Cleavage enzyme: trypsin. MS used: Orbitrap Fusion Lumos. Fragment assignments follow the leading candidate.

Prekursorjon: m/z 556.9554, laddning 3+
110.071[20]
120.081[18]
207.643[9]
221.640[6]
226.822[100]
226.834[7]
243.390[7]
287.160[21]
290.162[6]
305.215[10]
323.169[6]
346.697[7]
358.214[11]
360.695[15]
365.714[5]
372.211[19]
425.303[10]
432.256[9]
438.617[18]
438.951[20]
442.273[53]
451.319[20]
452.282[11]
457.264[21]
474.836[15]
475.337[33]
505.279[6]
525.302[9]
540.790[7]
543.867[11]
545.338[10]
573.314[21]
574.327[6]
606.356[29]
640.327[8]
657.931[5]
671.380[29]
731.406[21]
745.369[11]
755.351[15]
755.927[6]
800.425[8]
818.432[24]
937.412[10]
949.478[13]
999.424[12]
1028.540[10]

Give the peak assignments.
immonium H 110.07 | immonium F 120.08 | b1(2+) 221.64 | b2(2+) 287.16 | cleaved tag 305.22 | b3(2+) 360.70 | y4 432.26 | b1 442.27 | y5 545.34 | b2 573.31 | y7 731.41 | y8-H2O 800.43 | y8 818.43 | y9 949.48

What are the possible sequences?
(+304.21)-HMFMSGEILGSR
Match confidence: confident